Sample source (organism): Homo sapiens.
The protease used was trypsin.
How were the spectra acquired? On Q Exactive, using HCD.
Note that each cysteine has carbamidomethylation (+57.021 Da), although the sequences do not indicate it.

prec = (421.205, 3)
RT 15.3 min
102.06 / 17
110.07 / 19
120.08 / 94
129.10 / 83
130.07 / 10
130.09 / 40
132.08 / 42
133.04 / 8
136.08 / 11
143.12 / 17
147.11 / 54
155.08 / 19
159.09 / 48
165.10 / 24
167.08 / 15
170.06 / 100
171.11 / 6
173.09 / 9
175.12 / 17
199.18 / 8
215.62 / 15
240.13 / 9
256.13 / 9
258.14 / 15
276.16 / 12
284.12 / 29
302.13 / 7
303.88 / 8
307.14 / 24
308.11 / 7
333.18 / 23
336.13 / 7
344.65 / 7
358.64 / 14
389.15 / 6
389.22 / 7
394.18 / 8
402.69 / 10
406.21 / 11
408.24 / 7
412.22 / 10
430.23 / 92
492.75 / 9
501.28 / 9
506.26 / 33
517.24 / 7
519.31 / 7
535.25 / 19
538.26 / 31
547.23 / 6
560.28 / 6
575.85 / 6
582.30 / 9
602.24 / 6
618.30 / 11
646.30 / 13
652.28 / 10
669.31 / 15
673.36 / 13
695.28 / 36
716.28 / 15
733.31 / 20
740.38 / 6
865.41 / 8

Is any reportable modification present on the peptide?
Yes, the following: oxidation on M2.

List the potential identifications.
WM[+15.9949]RENVPGEK
Certainty: 99%

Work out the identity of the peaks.
  102.06 imm E
  129.10 y1-H2O
  130.09 y1-NH3
  147.11 y1
  159.09 imm W
  215.62 y4^2
  258.14 y2-H2O
  276.16 y2
  284.12 internal PGE
  333.18 y3
  358.64 b5-NH3^2
  412.22 y4-H2O
  430.23 y4
  506.26 y9-CH4SO^2
  538.26 y9^2
  547.23 internal M[+15.9949]REN
  602.24 b4-NH3
  669.31 b5-CH4SO
  716.28 b5-NH3
  733.31 b5

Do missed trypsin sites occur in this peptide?
Number missed: 1, directly after R3.

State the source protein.
SH3 domain-binding glutamic acid-rich protein (SH3BGR, P55822), residues 111 to 120.